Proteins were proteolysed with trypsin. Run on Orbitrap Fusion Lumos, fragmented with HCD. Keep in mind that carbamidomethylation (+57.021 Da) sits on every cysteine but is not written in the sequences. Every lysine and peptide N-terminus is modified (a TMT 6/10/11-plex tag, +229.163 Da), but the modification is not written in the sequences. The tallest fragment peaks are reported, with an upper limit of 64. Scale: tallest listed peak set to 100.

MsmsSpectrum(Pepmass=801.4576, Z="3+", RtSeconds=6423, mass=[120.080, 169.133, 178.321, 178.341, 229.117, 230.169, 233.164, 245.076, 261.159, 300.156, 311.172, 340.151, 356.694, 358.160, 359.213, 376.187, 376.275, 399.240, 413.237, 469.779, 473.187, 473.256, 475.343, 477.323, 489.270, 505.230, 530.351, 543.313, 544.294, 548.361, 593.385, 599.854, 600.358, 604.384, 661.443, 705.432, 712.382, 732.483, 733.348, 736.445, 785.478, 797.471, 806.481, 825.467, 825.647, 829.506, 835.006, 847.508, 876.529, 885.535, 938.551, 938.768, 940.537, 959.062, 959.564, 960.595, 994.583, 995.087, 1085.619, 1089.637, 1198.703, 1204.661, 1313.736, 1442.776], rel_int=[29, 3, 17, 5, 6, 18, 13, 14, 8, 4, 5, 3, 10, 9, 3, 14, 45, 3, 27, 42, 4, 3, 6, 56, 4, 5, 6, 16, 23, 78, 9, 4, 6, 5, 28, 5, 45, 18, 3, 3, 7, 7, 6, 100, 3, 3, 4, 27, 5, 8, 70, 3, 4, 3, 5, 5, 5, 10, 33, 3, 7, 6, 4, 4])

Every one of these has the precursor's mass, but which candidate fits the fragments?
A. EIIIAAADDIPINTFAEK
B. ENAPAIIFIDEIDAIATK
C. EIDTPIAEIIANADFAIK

B, that is, ENAPAIIFIDEIDAIATK.

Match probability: 0.99
Ions assigned: 120.080 is F immonium, 229.117 is int(ID), 230.169 is cleaved tag, 233.164 is int(IF-CO), 245.076 is int(DE), 261.159 is int(IF), 300.156 is int(IDA), 340.151 is int(IDE-H2O), 358.160 is int(IDE), 359.213 is b1, 376.187 is int(FID), 376.275 is y1, 413.237 is int(IDAI), 473.187 is int(DEID), 473.256 is b2, 477.323 is y2, 489.270 is int(IFID), 505.230 is int(FIDE), 530.351 is y3-H2O, 544.294 is b3, 548.361 is y3, 661.443 is y4, 712.382 is b5, 732.483 is y5, 797.471 is a6, 825.467 is b6, 829.506 is y6-H2O, 847.508 is y6, 938.551 is b7, 960.595 is y7, 1085.619 is b8, 1089.637 is y8, 1198.703 is b9, 1204.661 is y9, 1313.736 is b10, 1442.776 is b11